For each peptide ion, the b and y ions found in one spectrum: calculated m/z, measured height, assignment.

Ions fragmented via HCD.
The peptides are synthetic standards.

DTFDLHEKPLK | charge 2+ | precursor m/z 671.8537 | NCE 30
147.113: 87 "y1"
217.082: 64 "b2"
260.197: 21 "y2"
357.250: 100 "y3"
376.227: 14 "y6++"
432.769: 28 "y7++"
479.177: 53 "b4"
485.345: 47 "y4"
490.282: 31 "y8++"
542.259: 10 "b9++"
563.816: 54 "y9++"
592.261: 18 "b5"
598.801: 12 "b10++"
614.340: 70 "y10++"
729.320: 36 "b6"
751.446: 88 "y6"
858.363: 45 "b7"
864.530: 39 "y7"
979.557: 46 "y8"
986.458: 43 "b8"
1126.625: 22 "y9"
1196.595: 24 "b10"

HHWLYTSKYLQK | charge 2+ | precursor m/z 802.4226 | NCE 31
147.113: 2 "y1"
275.125: 100 "b2"
275.171: 9 "y2"
388.255: 9 "y3"
461.204: 15 "b3"
551.319: 13 "y4"
574.288: 13 "b4"
608.799: 4 "b9++"
665.364: 8 "y10++"
679.414: 4 "y5"
729.370: 7 "b11++"
733.893: 48 "y11++"
737.352: 8 "b5"
766.446: 6 "y6"
838.399: 3 "b6"
867.493: 9 "y7"
925.432: 3 "b7"
1030.557: 22 "y8"
1053.526: 5 "b8"
1143.641: 29 "y9"
1216.590: 3 "b9"
1329.720: 62 "y10"
1466.779: 4 "y11"

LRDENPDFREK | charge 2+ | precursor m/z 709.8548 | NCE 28
147.113: 4 "y1"
270.192: 4 "b2"
385.219: 9 "b3"
514.262: 10 "b4"
572.281: 13 "b9++"
579.325: 82 "y4"
628.305: 6 "b5"
636.802: 13 "b10++"
791.405: 5 "y6"
840.385: 100 "b7"
905.448: 8 "y7"
1034.490: 7 "y8"
1149.517: 8 "y9"

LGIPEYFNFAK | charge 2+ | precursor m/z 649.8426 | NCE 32
147.113: 6 "y1"
171.113: 9 "b2"
218.150: 4 "y2"
284.197: 5 "b3"
365.218: 5 "y3"
381.250: 1 "b4"
479.261: 10 "y4"
508.248: 100 "y8++"
564.790: 2 "y9++"
626.330: 13 "y5"
789.393: 42 "y6"
820.424: 1 "b7"
918.436: 23 "y7"
1015.488: 85 "y8"
1128.572: 1 "y9"
1185.594: 3 "y10"

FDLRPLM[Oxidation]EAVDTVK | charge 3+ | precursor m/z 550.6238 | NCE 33
147.113: 30 "y1"
246.181: 11 "y2"
263.103: 32 "b2"
266.648: 3 "b4++"
281.166: 1 "y5++"
315.174: 6 "b5++"
316.684: 1 "y6++"
347.229: 23 "y3"
371.716: 5 "b6++"
376.187: 1 "b3"
445.234: 19 "b7++"
454.723: 2 "y8++"
462.256: 17 "y4"
509.755: 8 "b8++"
511.265: 1 "y9++"
532.288: 14 "b4"
545.273: 4 "b9++"
559.792: 6 "y10++"
561.324: 26 "y5"
629.341: 4 "b5"
632.361: 22 "y6"
637.842: 20 "y11++"
694.384: 100 "y12++"
702.845: 1 "b12++"
742.425: 25 "b6"
751.898: 83 "y13++"
761.404: 28 "y7"
889.460: 6 "b7"
908.439: 4 "y8"
1018.503: 4 "b8"
1089.540: 3 "b9"
1118.576: 4 "y10"

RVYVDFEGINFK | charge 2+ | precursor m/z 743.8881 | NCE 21
147.113: 28 "y1"
294.181: 34 "y2"
408.224: 36 "y3"
518.309: 8 "b4"
540.280: 11 "b9++"
578.330: 32 "y5"
633.336: 92 "b5"
670.835: 29 "b11++"
854.441: 100 "y7"
909.446: 47 "b7"
966.468: 12 "b8"
1079.552: 31 "b9"
1193.595: 41 "b10"
1340.663: 16 "b11"

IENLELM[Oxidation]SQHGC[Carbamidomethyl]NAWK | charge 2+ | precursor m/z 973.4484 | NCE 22
333.192: 70 "y2"
404.229: 33 "y3"
470.261: 44 "b4"
599.304: 50 "b5"
674.300: 29 "y11++"
735.324: 98 "y6"
807.356: 51 "b14++"
852.385: 100 "y14++"
859.423: 55 "b7"
872.383: 65 "y7"
900.396: 83 "b15++"
916.906: 30 "y15++"
1087.474: 62 "y9"
1211.573: 47 "b10"
1234.509: 31 "y10"
1347.593: 48 "y11"
1476.636: 32 "y12"
1613.705: 53 "b14"

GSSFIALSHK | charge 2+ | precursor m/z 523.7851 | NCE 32
145.061: 9 "b2"
147.113: 7 "y1"
232.093: 4 "b3"
284.172: 18 "y2"
334.708: 6 "y6++"
371.204: 30 "y3"
379.161: 9 "b4"
408.242: 9 "y7++"
451.758: 16 "y8++"
484.288: 23 "y4"
492.245: 3 "b5"
495.274: 5 "y9++"
555.325: 100 "y5"
563.282: 2 "b6"
668.409: 74 "y6"
815.477: 24 "y7"
902.509: 19 "y8"

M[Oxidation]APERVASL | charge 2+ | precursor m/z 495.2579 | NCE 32
132.102: 7 "y1"
219.080: 16 "b2"
219.134: 9 "y2"
290.171: 1 "y3"
301.142: 1 "b5++"
316.133: 1 "b3"
350.676: 1 "b6++"
386.222: 16 "y7++"
429.711: 1 "b8++"
545.341: 5 "y5"
601.276: 2 "b5"
674.383: 6 "y6"
700.345: 2 "b6"
771.436: 100 "y7"
842.473: 8 "y8"
858.414: 3 "b8"

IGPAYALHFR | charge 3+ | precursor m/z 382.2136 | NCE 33
171.113: 16 "b2"
175.119: 27 "y1"
230.127: 17 "y3++"
268.166: 1 "b3"
286.669: 10 "y4++"
322.187: 59 "y2"
339.203: 1 "b4"
403.719: 20 "y6++"
439.238: 13 "y7++"
459.246: 56 "y3"
487.764: 6 "y8++"
502.266: 1 "b5"
516.275: 4 "y9++"
572.330: 54 "y4"
643.367: 100 "y5"
806.431: 71 "y6"
877.468: 63 "y7"
970.515: 1 "b9"